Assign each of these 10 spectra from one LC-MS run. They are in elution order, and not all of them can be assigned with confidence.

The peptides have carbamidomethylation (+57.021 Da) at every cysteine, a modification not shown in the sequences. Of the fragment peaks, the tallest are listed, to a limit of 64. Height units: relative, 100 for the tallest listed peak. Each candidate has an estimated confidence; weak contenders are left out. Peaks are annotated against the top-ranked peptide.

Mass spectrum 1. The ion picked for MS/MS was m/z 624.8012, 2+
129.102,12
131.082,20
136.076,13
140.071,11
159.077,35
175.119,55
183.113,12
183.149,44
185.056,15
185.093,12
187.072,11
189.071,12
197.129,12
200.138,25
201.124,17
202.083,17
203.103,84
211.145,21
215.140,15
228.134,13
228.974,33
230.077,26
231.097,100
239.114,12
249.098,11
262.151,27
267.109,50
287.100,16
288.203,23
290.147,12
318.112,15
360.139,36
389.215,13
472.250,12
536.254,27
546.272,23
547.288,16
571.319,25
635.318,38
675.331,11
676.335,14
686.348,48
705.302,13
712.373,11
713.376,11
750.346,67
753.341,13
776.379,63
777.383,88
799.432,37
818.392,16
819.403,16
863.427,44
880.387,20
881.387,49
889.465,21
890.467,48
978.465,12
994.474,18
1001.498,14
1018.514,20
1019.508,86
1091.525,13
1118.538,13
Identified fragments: no assignments
Interpretation: unknown

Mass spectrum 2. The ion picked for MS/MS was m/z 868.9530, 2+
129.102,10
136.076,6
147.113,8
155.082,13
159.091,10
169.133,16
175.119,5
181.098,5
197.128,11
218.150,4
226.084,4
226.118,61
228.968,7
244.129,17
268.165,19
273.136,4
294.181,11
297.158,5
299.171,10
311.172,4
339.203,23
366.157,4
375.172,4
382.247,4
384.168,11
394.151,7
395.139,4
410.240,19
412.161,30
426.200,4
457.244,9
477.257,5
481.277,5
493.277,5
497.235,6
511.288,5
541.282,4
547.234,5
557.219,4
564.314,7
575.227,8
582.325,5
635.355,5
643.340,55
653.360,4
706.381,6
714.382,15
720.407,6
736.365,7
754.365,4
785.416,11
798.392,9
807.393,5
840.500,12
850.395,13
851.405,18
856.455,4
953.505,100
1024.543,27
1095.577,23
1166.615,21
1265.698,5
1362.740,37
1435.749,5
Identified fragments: 129.102: y1-H2O, 147.113: y1, 155.082: b2-H2O, 169.133: internal PV-CO, 197.128: internal PV, 218.150: y2, 226.118: b3-H2O, 244.129: b3, 268.165: internal PVA, 297.158: internal PAQ, 311.172: internal AAAP, 339.203: internal PVAA, 375.172: b4, 410.240: internal PVAAA, 426.200: internal PAQE, 457.244: y4-H2O, 477.257: y10++, 497.235: internal PAQEA, 643.340: y6, 714.382: y7, 785.416: y8, 856.455: y9, 953.505: y10, 1024.543: y11, 1095.577: y12, 1166.615: y13, 1265.698: y14, 1362.740: y15
Interpretation: ATAMPVAAAPAAAPAQEAK (confidence 0.99)

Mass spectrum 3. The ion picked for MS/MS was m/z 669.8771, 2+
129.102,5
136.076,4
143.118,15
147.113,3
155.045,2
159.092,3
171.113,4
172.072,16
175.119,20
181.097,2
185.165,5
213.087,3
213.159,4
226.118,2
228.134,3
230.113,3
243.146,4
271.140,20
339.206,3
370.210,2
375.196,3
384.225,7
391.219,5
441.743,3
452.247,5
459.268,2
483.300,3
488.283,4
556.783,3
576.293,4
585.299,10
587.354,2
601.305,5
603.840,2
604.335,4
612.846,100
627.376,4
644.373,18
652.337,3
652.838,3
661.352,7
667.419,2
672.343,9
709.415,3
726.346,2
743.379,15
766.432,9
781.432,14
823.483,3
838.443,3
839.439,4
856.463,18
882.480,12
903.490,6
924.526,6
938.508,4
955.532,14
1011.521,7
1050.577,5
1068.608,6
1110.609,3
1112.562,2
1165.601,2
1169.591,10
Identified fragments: 155.045: b2-NH3, 172.072: b2, 213.087: y2-NH3, 230.113: y2, 243.146: a3, 271.140: b3, 384.225: b4, 601.305: y5, 667.419: b7, 672.343: y6, 726.346: y7-NH3, 743.379: y7, 839.439: y8-NH3, 856.463: y8, 938.508: y9-NH3, 955.532: y9, 1068.608: y10
Interpretation: GNVIVIAATNRPN (confidence 0.99)

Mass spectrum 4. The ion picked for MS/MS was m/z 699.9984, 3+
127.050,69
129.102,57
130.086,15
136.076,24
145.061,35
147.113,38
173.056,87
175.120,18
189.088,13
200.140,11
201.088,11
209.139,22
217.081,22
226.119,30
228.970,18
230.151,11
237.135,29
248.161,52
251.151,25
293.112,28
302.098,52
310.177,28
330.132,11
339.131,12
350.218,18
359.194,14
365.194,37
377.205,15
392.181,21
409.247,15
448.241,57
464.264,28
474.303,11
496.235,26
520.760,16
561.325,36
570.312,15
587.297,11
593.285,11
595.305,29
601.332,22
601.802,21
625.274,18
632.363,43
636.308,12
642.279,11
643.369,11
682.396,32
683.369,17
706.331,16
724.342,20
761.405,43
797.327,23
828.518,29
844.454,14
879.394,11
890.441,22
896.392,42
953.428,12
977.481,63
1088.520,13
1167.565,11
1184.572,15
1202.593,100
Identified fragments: 129.102: y1-H2O, 130.086: y1-NH3, 145.061: a2, 147.113: y1, 173.056: b2, 189.088: internal SE-CO, 201.088: internal EA, 209.139: internal HV-CO, 217.081: internal SE, 226.119: internal PQ, 230.151: y2-H2O, 237.135: internal HV, 248.161: y2, 251.151: internal LH, 302.098: b3, 330.132: internal EEA, 350.218: internal LHV, 359.194: y3-H2O, 365.194: internal NLH, 377.205: y3, 448.241: y4, 464.264: internal NLHV, 496.235: internal MNLH, 561.325: y5, 593.285: y11-NH3++, 601.802: y11++, 632.363: y6, 642.279: internal PQSEEA, 761.405: y7, 797.327: b7, 890.441: y8, 896.392: b8, 977.481: y9, 1088.520: y10-NH3, 1184.572: y11-H2O, 1202.593: y11
Interpretation: GDEMNLHVPQSEEAIAETK (confidence 0.99)

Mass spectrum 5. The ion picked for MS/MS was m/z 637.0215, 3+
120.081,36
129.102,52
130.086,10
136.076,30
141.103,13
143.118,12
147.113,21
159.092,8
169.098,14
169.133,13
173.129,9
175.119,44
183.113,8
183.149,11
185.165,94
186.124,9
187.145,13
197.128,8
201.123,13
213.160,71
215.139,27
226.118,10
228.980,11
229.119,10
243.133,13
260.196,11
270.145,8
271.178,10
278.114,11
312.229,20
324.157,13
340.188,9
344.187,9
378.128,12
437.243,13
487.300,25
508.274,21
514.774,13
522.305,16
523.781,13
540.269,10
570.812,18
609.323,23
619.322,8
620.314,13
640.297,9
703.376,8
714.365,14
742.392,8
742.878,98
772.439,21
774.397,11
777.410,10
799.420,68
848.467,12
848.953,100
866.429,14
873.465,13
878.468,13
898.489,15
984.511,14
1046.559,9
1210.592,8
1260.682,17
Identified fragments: 175.119: y1, 185.165: a2, 213.160: b2, 271.178: y2-NH3, 312.229: b3, 487.300: y4, 570.812: y10++, 619.322: y11-H2O++, 703.376: b14-NH3++, 714.365: y13++, 742.878: y14++, 772.439: y7, 799.420: y15++, 848.953: y16++, 898.489: y17++, 984.511: y9
Interpretation: IVVIGATN[+0.9840]RPDAVDQALR (confidence 0.98)

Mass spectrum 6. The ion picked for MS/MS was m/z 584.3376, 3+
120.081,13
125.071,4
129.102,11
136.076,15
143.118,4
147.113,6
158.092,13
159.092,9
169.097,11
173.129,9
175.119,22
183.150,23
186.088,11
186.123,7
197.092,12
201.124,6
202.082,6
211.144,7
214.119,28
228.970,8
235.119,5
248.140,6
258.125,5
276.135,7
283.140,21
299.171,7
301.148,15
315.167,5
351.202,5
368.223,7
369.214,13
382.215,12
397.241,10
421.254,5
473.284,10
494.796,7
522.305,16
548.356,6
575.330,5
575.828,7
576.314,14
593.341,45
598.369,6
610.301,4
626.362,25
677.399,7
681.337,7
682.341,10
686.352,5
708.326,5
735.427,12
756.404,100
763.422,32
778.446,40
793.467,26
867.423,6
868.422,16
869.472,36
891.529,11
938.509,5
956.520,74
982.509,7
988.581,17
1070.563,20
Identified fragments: no assignments
Interpretation: unknown

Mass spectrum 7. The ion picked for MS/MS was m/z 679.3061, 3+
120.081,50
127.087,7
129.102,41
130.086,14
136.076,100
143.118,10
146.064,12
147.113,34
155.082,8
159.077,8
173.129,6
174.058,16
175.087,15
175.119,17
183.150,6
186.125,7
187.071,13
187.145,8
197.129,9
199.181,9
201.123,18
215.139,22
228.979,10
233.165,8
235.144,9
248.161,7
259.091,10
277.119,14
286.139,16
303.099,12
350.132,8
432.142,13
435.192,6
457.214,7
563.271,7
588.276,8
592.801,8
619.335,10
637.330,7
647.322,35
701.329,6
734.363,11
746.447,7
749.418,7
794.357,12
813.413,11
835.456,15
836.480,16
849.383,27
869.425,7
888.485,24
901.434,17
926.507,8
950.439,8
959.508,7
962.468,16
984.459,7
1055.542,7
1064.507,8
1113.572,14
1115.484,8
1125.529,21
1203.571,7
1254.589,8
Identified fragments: 120.081: imm. F, 129.102: y1-H2O, 130.086: y1-NH3, 136.076: imm. Y, 147.113: y1, 159.077: a2, 186.125: y2-H2O, 187.071: b2, 286.139: internal VGE, 350.132: b3, 563.271: y9++, 619.335: y5, 701.329: y11++, 734.363: y6, 794.357: y13++, 849.383: y7, 962.468: y8, 1125.529: y9, 1254.589: y10
Interpretation: EGYVGEFEYIDDGRW[+15.9949]GK (confidence 0.70)

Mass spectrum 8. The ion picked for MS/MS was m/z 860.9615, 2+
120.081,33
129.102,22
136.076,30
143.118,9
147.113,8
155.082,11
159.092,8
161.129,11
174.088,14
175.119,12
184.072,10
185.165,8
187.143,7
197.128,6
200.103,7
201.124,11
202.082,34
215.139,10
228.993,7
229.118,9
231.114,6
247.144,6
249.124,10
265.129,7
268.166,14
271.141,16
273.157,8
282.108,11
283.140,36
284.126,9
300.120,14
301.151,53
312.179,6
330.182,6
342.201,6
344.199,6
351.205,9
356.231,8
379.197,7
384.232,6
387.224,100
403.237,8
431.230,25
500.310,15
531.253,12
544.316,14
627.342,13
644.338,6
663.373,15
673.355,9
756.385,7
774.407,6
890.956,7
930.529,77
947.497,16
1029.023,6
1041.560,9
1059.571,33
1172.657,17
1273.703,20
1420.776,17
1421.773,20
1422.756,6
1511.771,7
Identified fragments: 120.081: imm. F, 129.102: y1-H2O, 136.076: imm. Y, 147.113: y1, 155.082: internal PG, 174.088: a2, 184.072: b2-H2O, 187.143: internal TI-CO, 197.128: internal TI-H2O, 202.082: b2, 215.139: internal TI, 231.114: internal FT-H2O, 247.144: internal VF, 249.124: internal FT, 268.166: internal PGI, 273.157: a3, 283.140: b3-H2O, 284.126: b3-NH3, 301.151: b3, 387.224: y3, 431.230: internal PGIY, 500.310: y4, 531.253: b5-H2O, 544.316: internal PGIYI, 644.338: b6-H2O, 663.373: y5, 930.529: y8, 1041.560: y9-H2O, 1059.571: y9, 1172.657: y10, 1273.703: y11, 1420.776: y12, 1421.773: y12 M+1
Interpretation: NSVFTIEPGIYIPE[+14.0157]K (confidence 0.75); alternatively NSVFTIEPGIYIPEK[+14.0157] (confidence 0.15)

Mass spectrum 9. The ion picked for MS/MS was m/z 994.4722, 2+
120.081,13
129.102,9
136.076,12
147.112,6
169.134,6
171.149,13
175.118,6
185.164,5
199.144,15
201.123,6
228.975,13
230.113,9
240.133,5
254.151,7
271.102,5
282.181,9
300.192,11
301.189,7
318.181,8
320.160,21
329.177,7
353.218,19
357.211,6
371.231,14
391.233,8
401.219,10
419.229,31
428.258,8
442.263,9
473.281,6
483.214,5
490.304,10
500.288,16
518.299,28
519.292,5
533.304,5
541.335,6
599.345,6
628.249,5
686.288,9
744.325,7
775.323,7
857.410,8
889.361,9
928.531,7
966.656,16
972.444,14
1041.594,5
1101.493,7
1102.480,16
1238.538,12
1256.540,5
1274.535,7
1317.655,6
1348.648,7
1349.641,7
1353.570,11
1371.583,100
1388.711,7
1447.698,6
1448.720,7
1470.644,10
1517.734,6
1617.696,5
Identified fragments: 120.081: imm. F, 171.149: a2, 199.144: b2, 201.123: internal VT, 254.151: internal VPG, 271.102: y2, 282.181: b3-H2O, 300.192: b3, 318.181: internal AFV, 320.160: internal TAF, 353.218: b4-H2O, 371.231: b4, 401.219: internal FVPG, 419.229: internal VTAF, 490.304: a5, 500.288: b5-H2O, 518.299: b5, 599.345: b6-H2O, 628.249: y5, 686.288: y13++, 775.323: y6, 889.361: y7, 1102.480: y10, 1256.540: y12-H2O, 1274.535: y12, 1353.570: y13-H2O, 1371.583: y13, 1470.644: y14, 1617.696: y15
Interpretation: VVTAFVPGDGGVNFIDEHD (confidence 0.99)

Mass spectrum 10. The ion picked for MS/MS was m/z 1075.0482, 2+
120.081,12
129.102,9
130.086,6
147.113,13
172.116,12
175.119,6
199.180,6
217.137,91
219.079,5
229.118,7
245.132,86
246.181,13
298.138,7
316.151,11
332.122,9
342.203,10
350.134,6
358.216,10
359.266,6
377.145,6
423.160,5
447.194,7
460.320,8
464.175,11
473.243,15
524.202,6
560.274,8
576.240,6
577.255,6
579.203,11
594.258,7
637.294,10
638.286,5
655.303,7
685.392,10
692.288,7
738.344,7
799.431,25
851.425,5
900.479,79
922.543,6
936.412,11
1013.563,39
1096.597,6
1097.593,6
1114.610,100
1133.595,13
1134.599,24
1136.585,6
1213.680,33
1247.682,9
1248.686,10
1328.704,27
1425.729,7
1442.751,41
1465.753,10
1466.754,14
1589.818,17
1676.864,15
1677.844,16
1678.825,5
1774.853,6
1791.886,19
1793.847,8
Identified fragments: 120.081: imm. F, 129.102: y1-H2O, 130.086: y1-NH3, 147.113: y1, 217.137: a2, 229.118: internal ID, 245.132: b2, 246.181: y2, 298.138: internal IDS-H2O, 316.151: internal IDS, 332.122: internal DSF-H2O, 342.203: internal LID, 350.134: internal DSF, 358.216: b3, 359.266: y3, 377.145: internal FND, 464.175: internal DSFN, 473.243: b4, 560.274: b5, 685.392: y7, 799.431: y8, 900.479: y9, 936.412: b8, 1013.563: y10, 1096.597: y11-H2O, 1097.593: y11-NH3, 1114.610: y11, 1213.680: y12, 1328.704: y13, 1425.729: y14-NH3, 1442.751: y14, 1589.818: y15, 1676.864: y16, 1774.853: y17-NH3, 1791.886: y17
Interpretation: MLIDSFNDVTITND[-18.0106]GATIVK (confidence 0.70); alternatively MLIDSFNDVTITNDGAT[-18.0106]IVK (confidence 0.15)

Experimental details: Sample conditions: organism: Metallosphaera javensis; material: whole cells; treatment: none (host monoculture). Protein digestion was performed with trypsin. How were the spectra acquired? On Orbitrap Exploris 480, using HCD.